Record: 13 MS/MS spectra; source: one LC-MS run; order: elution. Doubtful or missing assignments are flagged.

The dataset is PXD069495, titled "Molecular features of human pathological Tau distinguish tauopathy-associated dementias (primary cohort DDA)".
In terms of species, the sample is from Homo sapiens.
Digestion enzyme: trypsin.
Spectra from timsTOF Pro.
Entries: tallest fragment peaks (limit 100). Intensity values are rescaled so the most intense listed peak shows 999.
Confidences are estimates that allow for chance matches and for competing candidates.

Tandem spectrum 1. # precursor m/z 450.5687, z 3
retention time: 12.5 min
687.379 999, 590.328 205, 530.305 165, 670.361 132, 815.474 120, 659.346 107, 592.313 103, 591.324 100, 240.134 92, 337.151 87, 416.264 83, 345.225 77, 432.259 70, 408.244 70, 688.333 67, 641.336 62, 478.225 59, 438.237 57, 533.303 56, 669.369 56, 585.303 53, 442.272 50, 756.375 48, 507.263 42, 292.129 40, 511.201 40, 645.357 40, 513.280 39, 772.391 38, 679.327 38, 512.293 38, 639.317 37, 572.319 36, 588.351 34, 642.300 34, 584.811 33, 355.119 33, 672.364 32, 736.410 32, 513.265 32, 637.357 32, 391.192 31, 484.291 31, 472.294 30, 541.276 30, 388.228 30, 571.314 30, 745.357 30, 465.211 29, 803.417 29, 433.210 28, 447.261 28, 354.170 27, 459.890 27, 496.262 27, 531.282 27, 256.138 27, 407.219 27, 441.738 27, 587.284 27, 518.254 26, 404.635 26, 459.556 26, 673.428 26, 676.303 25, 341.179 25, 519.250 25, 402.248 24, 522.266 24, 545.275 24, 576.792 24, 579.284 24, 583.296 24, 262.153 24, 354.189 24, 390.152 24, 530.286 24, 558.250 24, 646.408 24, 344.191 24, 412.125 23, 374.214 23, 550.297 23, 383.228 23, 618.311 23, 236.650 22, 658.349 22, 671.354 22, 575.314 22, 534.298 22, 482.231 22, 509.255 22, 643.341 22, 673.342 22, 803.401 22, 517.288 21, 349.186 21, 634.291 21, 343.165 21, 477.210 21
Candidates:
1. YQDQKPGTSGLR	confident, 99%
Calculated mass: 1348.6735 Da
Source protein: Phosphoglucomutase-1 (PGM1, P36871)
Identified fragments: b2 292.129, y7++ 344.191, y3 345.225, y8++ 408.244, y4 432.259, internal-PGTSGL 513.265, y5 533.303, y6-H2O 572.319, b11-H2O++ 579.284, y11-H2O++ 584.811, y11-NH3++ 585.303, y6 590.328, y7-H2O 669.369, y7-NH3 670.361, y7 687.379, y8 815.474

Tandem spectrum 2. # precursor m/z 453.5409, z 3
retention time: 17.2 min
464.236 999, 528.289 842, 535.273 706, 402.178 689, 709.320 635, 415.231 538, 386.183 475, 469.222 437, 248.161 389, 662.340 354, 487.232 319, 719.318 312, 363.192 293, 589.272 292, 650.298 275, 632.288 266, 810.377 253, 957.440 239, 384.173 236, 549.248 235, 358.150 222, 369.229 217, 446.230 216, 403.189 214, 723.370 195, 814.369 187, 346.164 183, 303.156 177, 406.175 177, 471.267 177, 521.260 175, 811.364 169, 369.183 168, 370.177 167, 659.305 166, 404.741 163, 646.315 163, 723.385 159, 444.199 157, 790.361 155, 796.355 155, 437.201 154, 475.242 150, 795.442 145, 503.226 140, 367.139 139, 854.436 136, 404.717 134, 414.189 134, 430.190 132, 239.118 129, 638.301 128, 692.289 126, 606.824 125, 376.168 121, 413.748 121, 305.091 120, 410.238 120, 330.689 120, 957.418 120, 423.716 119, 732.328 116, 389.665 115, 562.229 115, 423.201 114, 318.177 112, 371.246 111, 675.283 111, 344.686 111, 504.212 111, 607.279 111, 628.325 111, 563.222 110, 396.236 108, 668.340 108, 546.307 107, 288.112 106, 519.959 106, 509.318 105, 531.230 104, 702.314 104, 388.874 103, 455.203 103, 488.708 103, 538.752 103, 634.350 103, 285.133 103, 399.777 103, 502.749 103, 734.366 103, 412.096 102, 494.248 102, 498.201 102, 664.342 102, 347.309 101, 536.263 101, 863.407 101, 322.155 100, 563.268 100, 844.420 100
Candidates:
1. YTHFTC[Propionamide]ATDTK	confident, 99%
Calculated mass: 1357.5973 Da
Identified fragments: y2 248.161, y3-NH3 346.164, y3 363.192, b3-H2O 384.173, internal-THF 386.183, b3 402.178, y4-H2O 446.230, y4 464.236, internal-THFT 487.232, b4-H2O 531.230, y5 535.273, y9-H2O++ 538.752, b4 549.248, y10-H2O++ 589.272, b5-H2O 632.288, b5 650.298, y6-NH3 692.289, y6 709.320, y7 810.377, y8 957.440

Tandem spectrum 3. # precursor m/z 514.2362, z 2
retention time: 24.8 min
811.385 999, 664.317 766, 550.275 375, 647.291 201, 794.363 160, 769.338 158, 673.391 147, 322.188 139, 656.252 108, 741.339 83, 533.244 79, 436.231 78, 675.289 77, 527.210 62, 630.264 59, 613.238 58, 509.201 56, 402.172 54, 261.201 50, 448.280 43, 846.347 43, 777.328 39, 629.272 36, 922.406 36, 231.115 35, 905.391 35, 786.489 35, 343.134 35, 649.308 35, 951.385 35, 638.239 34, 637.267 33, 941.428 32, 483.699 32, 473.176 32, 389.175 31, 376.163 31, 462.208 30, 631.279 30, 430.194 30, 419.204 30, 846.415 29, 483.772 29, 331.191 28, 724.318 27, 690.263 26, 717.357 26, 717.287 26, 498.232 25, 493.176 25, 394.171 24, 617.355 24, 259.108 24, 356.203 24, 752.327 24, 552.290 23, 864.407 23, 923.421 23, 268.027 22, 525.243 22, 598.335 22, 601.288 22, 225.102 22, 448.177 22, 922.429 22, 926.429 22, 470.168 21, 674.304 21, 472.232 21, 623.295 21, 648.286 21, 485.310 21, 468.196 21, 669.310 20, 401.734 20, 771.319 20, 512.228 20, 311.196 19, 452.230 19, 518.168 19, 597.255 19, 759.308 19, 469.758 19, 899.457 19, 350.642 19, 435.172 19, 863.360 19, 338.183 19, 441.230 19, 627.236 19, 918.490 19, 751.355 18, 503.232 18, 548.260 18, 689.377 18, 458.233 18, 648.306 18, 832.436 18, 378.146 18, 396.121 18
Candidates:
1. SEFNNNFR	confident, 99%
Calculated mass: 1026.4519 Da
Source protein: CD63 antigen (CD63, P08962)
Identified fragments: y2 322.188, internal-NNN 343.134, internal-FNN 376.163, y3-NH3 419.204, y3 436.231, y7-NH3++ 462.208, y4-NH3 533.244, y4 550.275, y5-NH3 647.291, y5 664.317, y6-NH3 794.363, y6 811.385

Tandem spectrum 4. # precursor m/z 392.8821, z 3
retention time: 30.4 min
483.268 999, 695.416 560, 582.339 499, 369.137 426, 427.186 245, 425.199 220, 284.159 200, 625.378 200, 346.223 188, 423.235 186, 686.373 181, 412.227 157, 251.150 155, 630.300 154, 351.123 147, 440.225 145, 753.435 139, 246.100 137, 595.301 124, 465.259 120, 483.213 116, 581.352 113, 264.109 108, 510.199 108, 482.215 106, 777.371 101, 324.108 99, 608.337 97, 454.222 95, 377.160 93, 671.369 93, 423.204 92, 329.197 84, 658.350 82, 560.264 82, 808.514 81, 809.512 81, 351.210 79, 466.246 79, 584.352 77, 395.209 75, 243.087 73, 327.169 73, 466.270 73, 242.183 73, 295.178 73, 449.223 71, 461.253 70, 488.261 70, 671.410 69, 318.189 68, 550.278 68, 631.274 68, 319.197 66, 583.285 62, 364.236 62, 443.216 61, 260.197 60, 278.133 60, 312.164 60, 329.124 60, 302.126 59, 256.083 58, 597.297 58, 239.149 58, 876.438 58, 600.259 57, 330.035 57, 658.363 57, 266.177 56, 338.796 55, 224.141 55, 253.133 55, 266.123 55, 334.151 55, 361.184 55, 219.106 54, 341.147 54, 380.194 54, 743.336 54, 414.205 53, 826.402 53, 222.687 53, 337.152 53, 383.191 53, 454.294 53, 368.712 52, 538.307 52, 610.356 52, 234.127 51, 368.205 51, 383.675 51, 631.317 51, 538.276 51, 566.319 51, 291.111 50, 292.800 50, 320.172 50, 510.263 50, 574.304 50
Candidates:
1. GC[Propionamide]HLLVAT[Dehydrated]PGR	probable, 90%
Calculated mass: 1175.6233 Da
Identified fragments: y3-NH3 312.164, y3 329.197, b3-H2O 351.123, internal-HLL 364.236, b3 369.137, y4-NH3 395.209, y4 412.227, internal-C[Propionamide]HL 425.199, a4 454.222, y5-H2O 465.259, y5-NH3 466.246, b4 482.215, y5 483.268, y6 582.339, b5 595.301, y7 695.416, y8 808.514, y8 isotope 809.512

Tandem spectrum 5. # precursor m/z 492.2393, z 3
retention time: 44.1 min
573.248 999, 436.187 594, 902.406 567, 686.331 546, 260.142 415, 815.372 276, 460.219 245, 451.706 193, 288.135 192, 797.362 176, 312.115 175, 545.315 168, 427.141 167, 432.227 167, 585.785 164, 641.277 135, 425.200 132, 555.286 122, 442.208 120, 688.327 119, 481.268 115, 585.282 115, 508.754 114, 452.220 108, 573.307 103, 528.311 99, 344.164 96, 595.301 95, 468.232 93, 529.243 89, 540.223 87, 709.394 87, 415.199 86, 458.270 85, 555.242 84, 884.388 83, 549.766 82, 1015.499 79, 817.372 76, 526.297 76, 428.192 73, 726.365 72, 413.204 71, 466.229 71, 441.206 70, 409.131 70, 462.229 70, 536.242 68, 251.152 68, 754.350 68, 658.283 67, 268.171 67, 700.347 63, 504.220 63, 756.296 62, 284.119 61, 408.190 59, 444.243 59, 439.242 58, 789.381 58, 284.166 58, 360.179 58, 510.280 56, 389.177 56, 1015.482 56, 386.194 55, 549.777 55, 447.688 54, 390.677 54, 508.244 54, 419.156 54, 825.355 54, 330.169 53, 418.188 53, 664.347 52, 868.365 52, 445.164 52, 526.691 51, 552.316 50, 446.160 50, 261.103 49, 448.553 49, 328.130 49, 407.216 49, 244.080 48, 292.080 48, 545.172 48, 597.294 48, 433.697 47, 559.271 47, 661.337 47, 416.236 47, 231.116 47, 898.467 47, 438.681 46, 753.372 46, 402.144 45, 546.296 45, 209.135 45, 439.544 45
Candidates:
1. GTFAT[Dehydrated]LSELHC[Propionamide]DK	probable, 90%
Calculated mass: 1473.6922 Da
Source protein: Hemoglobin subunit beta (HBB, P68871)
Identified fragments: internal-LH 251.152, internal-HC[Propionamide]-CO 284.119, b3-H2O 288.135, internal-HC[Propionamide] 312.115, internal-LSE 330.169, y6++ 408.190, internal-T[Dehydrated]LSE 413.204, y3-NH3 419.156, internal-LHC[Propionamide] 425.200, internal-HC[Propionamide]D 427.141, a5 432.227, y3 436.187, b5-H2O 442.208, y7++ 451.706, b5 460.219, y8++ 508.244, internal-LHC[Propionamide]D 540.223, y9++ 549.766, y4-H2O 555.242, b6-H2O 555.286, y4 573.248, b6 573.307, y10++ 585.282, y10++ isotope 585.785, y5 686.331, y12-H2O++ 700.347, b8 789.381, y6-H2O 797.362, y6 815.372, y7-H2O 884.388, y7 902.406, y8 1015.482

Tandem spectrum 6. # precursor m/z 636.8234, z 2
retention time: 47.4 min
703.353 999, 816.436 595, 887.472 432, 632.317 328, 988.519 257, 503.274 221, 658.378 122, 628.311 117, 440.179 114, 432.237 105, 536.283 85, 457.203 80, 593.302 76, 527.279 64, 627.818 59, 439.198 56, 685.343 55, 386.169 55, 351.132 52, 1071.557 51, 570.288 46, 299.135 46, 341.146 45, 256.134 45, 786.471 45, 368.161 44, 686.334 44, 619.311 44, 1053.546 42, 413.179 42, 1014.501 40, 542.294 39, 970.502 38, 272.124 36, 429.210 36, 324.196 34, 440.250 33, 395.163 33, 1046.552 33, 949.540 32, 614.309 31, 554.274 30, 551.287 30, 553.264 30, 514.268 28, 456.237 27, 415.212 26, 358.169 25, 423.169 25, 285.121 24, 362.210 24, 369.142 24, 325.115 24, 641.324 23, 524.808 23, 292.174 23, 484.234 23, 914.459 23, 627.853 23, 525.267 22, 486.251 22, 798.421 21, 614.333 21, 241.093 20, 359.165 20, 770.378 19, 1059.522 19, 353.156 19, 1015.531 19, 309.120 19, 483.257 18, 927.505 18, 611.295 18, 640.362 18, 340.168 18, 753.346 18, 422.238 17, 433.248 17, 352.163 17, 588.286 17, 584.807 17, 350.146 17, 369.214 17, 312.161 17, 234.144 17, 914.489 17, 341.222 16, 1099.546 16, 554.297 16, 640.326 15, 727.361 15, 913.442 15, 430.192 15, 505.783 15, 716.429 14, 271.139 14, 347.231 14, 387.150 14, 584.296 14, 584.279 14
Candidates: unidentified

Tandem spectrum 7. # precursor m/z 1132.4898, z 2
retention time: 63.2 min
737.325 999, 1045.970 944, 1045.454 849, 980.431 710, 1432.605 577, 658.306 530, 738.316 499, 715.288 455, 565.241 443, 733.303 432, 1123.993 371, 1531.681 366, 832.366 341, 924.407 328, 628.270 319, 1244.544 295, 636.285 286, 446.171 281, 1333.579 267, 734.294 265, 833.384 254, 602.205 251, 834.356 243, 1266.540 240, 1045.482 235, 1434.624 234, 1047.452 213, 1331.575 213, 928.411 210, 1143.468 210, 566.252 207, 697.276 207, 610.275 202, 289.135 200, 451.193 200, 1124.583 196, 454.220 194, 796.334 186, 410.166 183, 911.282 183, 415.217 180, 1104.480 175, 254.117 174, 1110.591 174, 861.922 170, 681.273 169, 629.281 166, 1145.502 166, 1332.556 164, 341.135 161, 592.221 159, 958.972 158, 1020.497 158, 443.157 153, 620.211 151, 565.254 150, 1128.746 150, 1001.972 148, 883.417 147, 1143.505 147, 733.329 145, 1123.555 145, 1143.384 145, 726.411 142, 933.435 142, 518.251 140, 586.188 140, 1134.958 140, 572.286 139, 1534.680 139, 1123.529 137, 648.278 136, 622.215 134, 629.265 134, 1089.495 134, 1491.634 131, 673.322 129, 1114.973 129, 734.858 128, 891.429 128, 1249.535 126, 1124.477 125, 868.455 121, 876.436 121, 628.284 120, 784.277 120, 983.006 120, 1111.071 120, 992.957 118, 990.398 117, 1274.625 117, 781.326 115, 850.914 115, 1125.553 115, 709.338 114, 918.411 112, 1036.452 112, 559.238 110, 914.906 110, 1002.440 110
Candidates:
1. SSPC[Propionamide]C[Propionamide]IVTSTYGWTANM[Oxidation]ER	confident, 99%
Calculated mass: 2262.9708 Da
Source protein: Heat shock protein HSP 90-beta (HSP90AB1, P08238)
Identified fragments: b3-H2O 254.117, b4 446.171, y3 451.193, internal-PC[Propionamide]C[Propionamide]I 559.238, y4 565.241, a5 592.221, b5-H2O 602.205, b5 620.211, y5 636.285, internal-PC[Propionamide]C[Propionamide]IV 658.306, b6-H2O 715.288, b6 733.303, y6 737.325, b7 832.366, b8 933.435, y8 980.431, b9-H2O 1002.440, y17-H2O++ 1036.452, y17++ 1045.454, parent-NH3++ 1123.993, y9 1143.505, y10 1244.544, b11-H2O 1266.540, y11 1331.575, y12 1432.605, y13 1531.681

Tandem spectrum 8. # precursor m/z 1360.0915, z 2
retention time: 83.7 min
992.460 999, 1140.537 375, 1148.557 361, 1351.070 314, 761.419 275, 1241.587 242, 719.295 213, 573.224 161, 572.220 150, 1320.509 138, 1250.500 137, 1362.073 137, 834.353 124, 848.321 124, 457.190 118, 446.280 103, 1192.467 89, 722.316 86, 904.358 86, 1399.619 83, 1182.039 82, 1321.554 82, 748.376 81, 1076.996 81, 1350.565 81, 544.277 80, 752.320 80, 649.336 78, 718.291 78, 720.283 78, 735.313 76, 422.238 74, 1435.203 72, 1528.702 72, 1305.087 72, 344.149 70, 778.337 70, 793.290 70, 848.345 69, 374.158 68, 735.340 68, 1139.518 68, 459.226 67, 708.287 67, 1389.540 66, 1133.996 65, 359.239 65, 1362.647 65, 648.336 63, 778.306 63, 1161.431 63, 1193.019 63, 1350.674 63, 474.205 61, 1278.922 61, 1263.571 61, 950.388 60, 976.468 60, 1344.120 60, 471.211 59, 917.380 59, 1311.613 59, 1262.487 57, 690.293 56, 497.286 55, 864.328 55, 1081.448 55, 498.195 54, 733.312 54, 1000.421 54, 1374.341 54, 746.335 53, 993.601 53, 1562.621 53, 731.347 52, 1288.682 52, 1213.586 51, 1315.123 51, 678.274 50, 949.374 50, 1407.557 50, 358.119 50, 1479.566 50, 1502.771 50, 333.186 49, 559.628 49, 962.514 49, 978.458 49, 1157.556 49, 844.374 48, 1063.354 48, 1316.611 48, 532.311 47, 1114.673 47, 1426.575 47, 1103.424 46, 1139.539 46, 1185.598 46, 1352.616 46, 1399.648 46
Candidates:
1. [Carbamyl]-ADDLDFETGDAGASATFPM[Oxidation]QC[Propionamide]SALR	unlikely, 25%
2. [Carbamyl]-ADDLDFETGDAGASATFP[Oxidation]MQC[Propionamide]SALR	unlikely, 10%
These differ only in where the modification sits.
Identified fragments, taking the likeliest candidate: y3 359.239, y4 446.280, b5 573.224, b6 720.283, y6-NH3 731.347, y13++ 735.340, y6 748.376, b8 950.388, y8 992.460, y9 1139.539, b12 1250.500, y11 1311.613, parent-H2O++ 1351.070, b15 1479.566, b16-H2O 1562.621

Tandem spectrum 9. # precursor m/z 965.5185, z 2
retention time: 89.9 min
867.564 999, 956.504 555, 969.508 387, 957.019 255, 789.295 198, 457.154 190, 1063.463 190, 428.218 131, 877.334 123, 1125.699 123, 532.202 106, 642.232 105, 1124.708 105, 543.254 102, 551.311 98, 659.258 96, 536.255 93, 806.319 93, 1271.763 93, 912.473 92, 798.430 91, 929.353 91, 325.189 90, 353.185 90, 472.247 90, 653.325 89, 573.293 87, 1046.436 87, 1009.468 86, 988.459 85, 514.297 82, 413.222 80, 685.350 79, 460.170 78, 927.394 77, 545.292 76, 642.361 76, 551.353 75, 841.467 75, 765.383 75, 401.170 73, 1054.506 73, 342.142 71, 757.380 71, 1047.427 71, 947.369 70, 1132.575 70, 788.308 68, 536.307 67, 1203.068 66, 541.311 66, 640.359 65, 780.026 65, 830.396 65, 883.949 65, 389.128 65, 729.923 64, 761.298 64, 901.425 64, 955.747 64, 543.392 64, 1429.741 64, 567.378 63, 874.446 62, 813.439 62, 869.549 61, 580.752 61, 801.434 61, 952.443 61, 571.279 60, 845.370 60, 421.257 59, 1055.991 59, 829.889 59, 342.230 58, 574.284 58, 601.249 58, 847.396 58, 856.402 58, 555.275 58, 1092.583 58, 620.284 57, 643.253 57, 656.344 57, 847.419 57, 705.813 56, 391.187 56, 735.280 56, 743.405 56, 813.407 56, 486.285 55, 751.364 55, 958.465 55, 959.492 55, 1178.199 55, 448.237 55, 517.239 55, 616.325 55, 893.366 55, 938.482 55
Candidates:
1. QGGGC[Propionamide]GQFSAVPLNLIGLK	probable, 90%
Calculated mass: 1929.0142 Da
Source protein: Phosphoserine aminotransferase (PSAT1, Q9Y617)
Identified fragments: internal-PLN 325.189, b5-NH3 457.154, y5 543.392, internal-PLNLI 551.353, b7-NH3 642.232, b7 659.258, b8-H2O 788.308, b8-NH3 789.295, b8 806.319, y8 867.564, b9 893.366, b10-NH3 947.369, parent-H2O++ 956.504, parent-NH3++ 957.019, b11-NH3 1046.436, b11 1063.463, y11 1124.708, y12 1271.763

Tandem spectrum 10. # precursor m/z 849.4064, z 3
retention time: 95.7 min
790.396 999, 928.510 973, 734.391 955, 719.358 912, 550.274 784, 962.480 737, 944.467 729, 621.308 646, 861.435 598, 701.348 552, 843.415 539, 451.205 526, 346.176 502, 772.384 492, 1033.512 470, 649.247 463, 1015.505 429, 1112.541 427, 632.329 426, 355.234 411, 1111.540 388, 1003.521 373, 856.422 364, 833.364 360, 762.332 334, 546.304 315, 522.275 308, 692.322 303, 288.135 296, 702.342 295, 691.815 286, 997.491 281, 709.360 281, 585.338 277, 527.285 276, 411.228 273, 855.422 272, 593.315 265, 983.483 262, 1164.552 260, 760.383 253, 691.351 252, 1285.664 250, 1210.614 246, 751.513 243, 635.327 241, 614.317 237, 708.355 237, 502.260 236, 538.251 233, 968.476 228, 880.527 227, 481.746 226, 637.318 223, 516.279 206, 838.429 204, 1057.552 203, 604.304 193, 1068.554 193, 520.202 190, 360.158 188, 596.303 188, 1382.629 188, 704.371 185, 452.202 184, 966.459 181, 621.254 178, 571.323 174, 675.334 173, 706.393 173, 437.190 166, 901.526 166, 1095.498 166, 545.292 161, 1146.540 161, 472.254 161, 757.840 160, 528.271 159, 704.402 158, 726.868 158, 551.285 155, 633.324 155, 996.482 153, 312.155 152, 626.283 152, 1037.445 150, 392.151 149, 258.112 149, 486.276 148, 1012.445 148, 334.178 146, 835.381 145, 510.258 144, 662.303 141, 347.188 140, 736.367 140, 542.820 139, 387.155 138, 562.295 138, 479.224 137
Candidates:
1. LC[Propionamide]YVALDFEQEMATAASSSS[Dehydrated]LEK	unlikely, 35%
2. LC[Propionamide]YVALDFEQEMATAASSS[Dehydrated]SLEK	unlikely, 30%
3. LC[Propionamide]YVALDFEQEMATAASSSSLE[Dehydrated]K	unlikely, 20%
These differ only in where the modification sits.
Identified fragments, taking the likeliest candidate: b2 288.135, internal-S[Dehydrated]LE 312.155, internal-YVA 334.178, internal-EQE 387.155, b3 451.205, y10++ 481.746, internal-DFEQ 520.202, a4 522.275, y5-H2O 527.285, y5-NH3 528.271, y5 545.292, b4 550.274, a5 593.315, y6-H2O 614.317, b5 621.308, y6 632.329, y7-H2O 701.348, y7-NH3 702.342, a6 706.393, y7 719.358, b6 734.391, y8-H2O 772.384, y8 790.396, y9-H2O 843.415, y9 861.435, y10-H2O 944.467, y10 962.480, b8 996.482, y11-H2O 1015.505, y11 1033.512, y12-H2O 1146.540, y12 1164.552, b11 1382.629

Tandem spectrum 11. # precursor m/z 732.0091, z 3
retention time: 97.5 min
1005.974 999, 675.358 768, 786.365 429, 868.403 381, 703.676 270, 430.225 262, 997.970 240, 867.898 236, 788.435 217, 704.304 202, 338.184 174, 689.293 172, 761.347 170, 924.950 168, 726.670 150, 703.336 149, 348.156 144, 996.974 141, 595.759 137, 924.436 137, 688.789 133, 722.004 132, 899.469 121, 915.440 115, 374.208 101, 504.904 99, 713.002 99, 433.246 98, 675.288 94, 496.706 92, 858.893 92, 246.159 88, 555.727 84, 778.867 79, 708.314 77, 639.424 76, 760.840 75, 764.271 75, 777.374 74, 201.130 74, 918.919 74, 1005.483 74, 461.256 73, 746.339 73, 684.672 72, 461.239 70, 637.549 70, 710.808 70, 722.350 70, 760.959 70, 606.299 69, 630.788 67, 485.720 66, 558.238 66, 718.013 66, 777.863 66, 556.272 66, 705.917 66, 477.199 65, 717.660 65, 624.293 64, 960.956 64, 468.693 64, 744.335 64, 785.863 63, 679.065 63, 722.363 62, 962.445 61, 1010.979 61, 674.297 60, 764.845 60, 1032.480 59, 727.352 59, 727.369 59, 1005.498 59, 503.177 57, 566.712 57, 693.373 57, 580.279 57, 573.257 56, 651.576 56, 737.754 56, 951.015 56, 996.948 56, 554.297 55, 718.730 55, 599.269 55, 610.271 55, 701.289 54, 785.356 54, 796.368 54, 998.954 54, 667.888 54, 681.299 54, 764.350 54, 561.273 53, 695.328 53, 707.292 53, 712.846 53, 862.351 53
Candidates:
1. SPYLYPLYGLGELPQGFAR + an iron(III) ion in place of three protons (+52.911 Da) (site open)	possible, 40%
Identified fragments: y2 246.159, y6++ 338.184, b3 348.156, internal-PYL 374.208, a4 433.246, b4 461.239, y5-NH3 561.273, y11++ 599.269, b5-H2O 606.299, b5 624.293, y6 675.358, b6-H2O 703.336, y14++ 785.863, y7 788.435, y15-NH3++ 858.893, y16-NH3++ 915.440, y17-NH3++ 996.948, y17++ 1005.483

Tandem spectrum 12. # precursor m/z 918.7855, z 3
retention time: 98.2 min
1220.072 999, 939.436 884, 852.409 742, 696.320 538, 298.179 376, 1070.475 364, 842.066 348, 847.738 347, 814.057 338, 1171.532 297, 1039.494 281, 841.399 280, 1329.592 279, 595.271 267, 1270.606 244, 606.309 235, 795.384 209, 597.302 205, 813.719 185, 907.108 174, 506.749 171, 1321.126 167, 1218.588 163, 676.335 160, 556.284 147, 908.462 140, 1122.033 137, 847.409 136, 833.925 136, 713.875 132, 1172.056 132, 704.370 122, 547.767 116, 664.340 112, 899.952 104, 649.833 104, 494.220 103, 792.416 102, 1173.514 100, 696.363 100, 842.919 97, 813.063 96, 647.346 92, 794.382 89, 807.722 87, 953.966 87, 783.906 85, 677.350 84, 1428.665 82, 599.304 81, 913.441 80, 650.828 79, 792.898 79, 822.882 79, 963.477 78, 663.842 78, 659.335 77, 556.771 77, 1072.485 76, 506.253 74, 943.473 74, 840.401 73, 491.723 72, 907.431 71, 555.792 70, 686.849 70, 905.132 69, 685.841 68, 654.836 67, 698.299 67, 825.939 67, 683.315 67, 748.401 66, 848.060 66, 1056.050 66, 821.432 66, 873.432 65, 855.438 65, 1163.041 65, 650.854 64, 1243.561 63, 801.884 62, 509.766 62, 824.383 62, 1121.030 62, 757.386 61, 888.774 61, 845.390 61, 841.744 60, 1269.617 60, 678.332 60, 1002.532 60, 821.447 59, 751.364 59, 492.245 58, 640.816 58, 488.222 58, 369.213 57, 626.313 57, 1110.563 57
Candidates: unidentified

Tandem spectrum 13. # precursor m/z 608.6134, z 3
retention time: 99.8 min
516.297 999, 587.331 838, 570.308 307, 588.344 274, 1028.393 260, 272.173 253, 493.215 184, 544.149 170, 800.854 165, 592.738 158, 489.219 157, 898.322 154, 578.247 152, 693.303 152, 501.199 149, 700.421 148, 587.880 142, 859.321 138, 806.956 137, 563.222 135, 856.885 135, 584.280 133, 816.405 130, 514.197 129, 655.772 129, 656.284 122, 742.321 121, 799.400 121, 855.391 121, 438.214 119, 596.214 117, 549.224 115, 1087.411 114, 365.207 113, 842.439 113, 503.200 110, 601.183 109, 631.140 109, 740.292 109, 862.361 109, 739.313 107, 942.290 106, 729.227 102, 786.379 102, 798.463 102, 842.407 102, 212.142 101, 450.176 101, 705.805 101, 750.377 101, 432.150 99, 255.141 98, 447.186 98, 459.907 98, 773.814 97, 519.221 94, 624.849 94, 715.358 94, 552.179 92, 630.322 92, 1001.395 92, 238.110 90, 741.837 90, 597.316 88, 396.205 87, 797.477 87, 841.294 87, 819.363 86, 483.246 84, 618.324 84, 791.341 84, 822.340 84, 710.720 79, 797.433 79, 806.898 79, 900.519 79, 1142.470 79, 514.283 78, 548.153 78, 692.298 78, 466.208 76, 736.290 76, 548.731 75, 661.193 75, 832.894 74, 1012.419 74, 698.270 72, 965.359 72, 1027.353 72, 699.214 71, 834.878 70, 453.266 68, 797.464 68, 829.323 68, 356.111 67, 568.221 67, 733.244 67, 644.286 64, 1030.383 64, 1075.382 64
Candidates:
1. IDIPSFDWPIAPFPR + an iron(III) ion in place of three protons (+52.911 Da) (site open)	probable, 90%
Source protein: 4-aminobutyrate aminotransferase, mitochondrial (ABAT, P80404)
Identified fragments: y2-NH3 255.141, y2 272.173, y4 516.297, y5-NH3 570.308, y5 587.331, y11++ 693.303, y6 700.421, y12++ 741.837, y7 797.464, b7 841.294, b8 1027.353